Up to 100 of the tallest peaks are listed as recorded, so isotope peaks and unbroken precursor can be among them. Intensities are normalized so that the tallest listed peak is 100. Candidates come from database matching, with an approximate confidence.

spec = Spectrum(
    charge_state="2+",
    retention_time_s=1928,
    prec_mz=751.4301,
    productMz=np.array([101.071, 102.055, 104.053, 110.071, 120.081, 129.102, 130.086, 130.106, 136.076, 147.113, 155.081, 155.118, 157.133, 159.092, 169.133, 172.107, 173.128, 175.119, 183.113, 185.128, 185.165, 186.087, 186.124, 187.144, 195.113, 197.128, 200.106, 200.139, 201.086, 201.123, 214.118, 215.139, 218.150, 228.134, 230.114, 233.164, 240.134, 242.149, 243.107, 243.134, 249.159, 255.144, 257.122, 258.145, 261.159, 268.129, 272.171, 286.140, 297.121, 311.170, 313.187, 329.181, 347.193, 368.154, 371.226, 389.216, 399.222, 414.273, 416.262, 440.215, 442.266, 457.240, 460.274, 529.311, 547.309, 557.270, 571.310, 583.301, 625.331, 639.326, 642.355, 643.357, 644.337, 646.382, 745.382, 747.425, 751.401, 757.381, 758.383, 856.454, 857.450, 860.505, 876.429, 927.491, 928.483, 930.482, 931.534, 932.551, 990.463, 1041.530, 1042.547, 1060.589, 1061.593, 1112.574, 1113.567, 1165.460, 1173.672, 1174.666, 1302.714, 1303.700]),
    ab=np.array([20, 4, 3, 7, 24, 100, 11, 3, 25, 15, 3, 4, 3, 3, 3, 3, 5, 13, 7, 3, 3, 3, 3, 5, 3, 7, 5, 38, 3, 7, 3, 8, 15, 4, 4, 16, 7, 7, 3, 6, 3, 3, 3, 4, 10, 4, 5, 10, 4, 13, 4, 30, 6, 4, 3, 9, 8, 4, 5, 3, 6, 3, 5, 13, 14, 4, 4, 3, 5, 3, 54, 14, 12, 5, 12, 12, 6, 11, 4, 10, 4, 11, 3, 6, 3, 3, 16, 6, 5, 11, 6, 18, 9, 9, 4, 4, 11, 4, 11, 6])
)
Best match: AKEIDALTLSIEAK [99%]
Molecular formula: C66H116N16O23
Calculated mass: 1500.8399 Da
Precursor mass error: +3.8 ppm
Explained intensity: 37%
Measured neutral mass: 1500.846 Da
Order not shown by the fragments: A1-K2, D5-L9
Marked peaks: y1-H2O 129.10 | b2 200.14 | b3 329.18 | y10 1060.59 | y2 218.15 | y1 147.11 | y5 547.31 | b3-H2O 311.17 | y12 1302.71 | y1-NH3 130.09 | y11 1173.67 | y10 isotope 1061.59 | b2-NH3 183.11 | y2-NH3 201.12 | y3 347.19 | b4 442.27 | y4 460.27 | a4 414.27 | E immonium 102.06 | y11 isotope 1174.67 | internal-KEI 371.23 | y1-H2O isotope 130.11

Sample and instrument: Sample species: Prorocentrum donghaiense. Sample conditions: material: cells (field phytoplankton); setting: coastal sea, dinoflagellate bloom area; extract: tryptic peptides, high-pH reversed-phase fraction. Digest: trypsin. Note that the data were acquired on Q Exactive HF with HCD fragmentation.